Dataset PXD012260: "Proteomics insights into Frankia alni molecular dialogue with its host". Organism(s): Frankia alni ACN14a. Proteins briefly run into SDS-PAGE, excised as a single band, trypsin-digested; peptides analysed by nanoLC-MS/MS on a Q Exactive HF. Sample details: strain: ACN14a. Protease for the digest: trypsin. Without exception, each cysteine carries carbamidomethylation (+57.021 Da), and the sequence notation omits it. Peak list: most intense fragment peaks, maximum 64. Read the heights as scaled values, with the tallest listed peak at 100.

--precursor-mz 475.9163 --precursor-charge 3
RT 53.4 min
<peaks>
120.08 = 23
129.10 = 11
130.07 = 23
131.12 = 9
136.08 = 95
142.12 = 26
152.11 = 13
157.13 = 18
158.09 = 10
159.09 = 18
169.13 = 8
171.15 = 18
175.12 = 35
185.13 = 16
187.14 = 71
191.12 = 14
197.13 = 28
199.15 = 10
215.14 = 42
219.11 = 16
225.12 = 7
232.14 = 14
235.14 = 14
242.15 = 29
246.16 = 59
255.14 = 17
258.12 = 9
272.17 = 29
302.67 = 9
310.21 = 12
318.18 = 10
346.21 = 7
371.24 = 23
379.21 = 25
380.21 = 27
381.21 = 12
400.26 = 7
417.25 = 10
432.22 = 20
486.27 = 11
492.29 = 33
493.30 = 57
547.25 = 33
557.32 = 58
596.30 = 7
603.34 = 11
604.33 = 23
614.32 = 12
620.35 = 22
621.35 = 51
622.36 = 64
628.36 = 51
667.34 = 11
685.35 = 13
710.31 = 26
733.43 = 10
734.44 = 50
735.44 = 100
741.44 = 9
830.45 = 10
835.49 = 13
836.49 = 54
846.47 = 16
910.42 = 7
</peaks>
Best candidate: VVFAVSIYDADAR
Assignment confidence: confident
Theoretical neutral mass: 1424.7300 Da
Bonds covered: 9 of 12
From protein: Tellurium resistance protein (FRAAL5064, Q0RFN7)
Position in protein: 109-121
Protein's organism: Frankia alni
Neutral mass: 1424.727 Da
Fragment matches: 120.08: imm(F), 136.08: imm(Y), 158.09: y1-NH3, 171.15: a2, 175.12: y1, 199.15: b2, 246.16: y2, 318.18: int. VFA, 346.21: b3, 417.25: b4, 432.22: y4, 547.25: y5, 710.31: y6, 910.42: y8